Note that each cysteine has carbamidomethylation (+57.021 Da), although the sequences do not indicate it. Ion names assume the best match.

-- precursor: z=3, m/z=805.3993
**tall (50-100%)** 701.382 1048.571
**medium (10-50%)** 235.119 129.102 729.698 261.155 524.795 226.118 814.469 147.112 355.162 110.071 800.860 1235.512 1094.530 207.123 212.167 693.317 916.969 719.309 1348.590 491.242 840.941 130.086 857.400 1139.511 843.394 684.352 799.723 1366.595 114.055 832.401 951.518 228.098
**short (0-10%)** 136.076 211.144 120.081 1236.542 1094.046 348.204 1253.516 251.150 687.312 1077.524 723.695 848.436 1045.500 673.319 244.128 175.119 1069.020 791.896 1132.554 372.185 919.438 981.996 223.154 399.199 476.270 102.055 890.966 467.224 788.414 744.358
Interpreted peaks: 147.11 [y1]; 261.16 [y2]; 491.24 [y4]; 701.38 [y6]; 814.47 [y7]; 951.52 [y8]; 476.27 [y8^2]; 1048.57 [y9]; 524.80 [y9^2]; 791.90 [y14^2]; 848.44 [y15^2]; 916.97 [y16^2]; 1045.50 [y18^2]; 1094.05 [y19^2]; 729.70 [y19^3]; 114.06 [b1]; 228.10 [b2]; 719.31 [b6]; 832.40 [b7]; 919.44 [b8]; 1253.52 [b11]; 1366.60 [b12]; 800.86 [b14^2]; 857.40 [b15^2]; 1077.52 [b19^2]; 129.10 [y1-H2O]; 130.09 [y1-NH3]; 244.13 [y2-NH3]; 372.19 [y3-H2O]; 684.35 [y6-NH3]; 1235.51 [b11-H2O]; 1348.59 [b12-H2O]; 1069.02 [b19-NH3^2]; 799.72 [parent-NH3^3]; 207.12 [int PH-CO]; 211.14 [int LP]; 223.15 [int HL-CO]; 226.12 [int PQ]; 235.12 [int PH]; 251.15 [int HL]; 348.20 [int LPH]; 355.16 [int PQE]; 467.22 [int EHLS]; 102.06 [imm E]; 110.07 [imm H]; 1094.53 [y19^2+i]
Likeliest peptide: (ac)-ANPQEHLSCSSLPHLPLTENK
Conf.: confident, 99%
Also possible: none
Elemental formula: C103H164N30O35S
Matched intensity: 83%
Bonds covered: 15 of 20
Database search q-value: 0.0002
Precursor neutral mass: 2413.176 Da
Residues whose order the peaks leave open: Q4-E5, C9-S11, P16-L17, T18-E19

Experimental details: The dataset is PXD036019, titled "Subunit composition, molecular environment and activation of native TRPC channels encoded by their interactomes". The study covers Mus musculus and Rattus norvegicus. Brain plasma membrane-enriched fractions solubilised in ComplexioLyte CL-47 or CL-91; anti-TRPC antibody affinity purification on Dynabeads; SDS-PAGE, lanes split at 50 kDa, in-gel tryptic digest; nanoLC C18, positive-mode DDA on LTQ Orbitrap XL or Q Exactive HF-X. The sample: material: brain plasma membrane-enriched fraction; genotype: TRPC1 knockout; treatment: affinity purification with anti-TRPC1 antibodies (1A+1B); extract: solubilised in ComplexioLyte CL-91. Enzyme: trypsin.